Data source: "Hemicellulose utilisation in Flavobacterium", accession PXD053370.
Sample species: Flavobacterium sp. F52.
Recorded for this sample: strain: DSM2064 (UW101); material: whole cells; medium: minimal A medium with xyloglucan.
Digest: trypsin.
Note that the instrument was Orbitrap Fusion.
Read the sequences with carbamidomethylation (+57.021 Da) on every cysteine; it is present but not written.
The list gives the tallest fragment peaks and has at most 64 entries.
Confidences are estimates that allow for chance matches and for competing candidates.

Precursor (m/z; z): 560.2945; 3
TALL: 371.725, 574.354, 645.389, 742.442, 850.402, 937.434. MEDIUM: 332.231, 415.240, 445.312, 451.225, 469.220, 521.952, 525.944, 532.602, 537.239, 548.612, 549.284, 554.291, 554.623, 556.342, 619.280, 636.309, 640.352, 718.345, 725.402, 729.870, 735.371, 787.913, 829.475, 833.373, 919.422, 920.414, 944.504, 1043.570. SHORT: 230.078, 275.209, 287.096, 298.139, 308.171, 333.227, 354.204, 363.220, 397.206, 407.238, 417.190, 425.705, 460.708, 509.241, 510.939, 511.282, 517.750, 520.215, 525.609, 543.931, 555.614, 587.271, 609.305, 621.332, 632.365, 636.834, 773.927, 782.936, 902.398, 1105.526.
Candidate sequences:
#1 DNGIHVVDSPAEIGKK [very high]
Modified residues: none | Chemical formula: C72H119N21O25 | From protein: Succinate--CoA ligase [ADP-forming] subunit alpha (sucD, A0A444VYA6) | Location: 269-284 | Neutral mass: 1677.862 Da
Identified fragments: b2+ at 230.078 | y2+ at 275.209 | b3+ at 287.096 | internal-PAE at 298.139 | internal-GIH at 308.171 | y3+ at 332.231 | y7++ at 371.725 | internal-GIHV at 407.238 | y8++ at 415.240 | b8-NH3++ at 417.190 | b8++ at 425.705 | y4+ at 445.312 | internal-HVVD at 451.225 | b9-NH3++ at 460.708 | b9++ at 469.220 | b10++ at 517.750 | b5-NH3+ at 520.215 | y15+++ at 521.952 | b5+ at 537.239 | precursor-H2O+++ at 554.291 | precursor-NH3+++ at 554.623 | y5-H2O+ at 556.342 | y5+ at 574.354 | b6-NH3+ at 619.280 | b6+ at 636.309 | y12++ at 640.352 | y6+ at 645.389 | b7-NH3+ at 718.345 | y14++ at 725.402 | b7+ at 735.371 | y7+ at 742.442 | y8+ at 829.475 | b8-NH3+ at 833.373 | b8+ at 850.402 | b9-H2O+ at 919.422 | b9-NH3+ at 920.414 | b9+ at 937.434 | y9+ at 944.504 | y10+ at 1043.570 | b11+ at 1105.526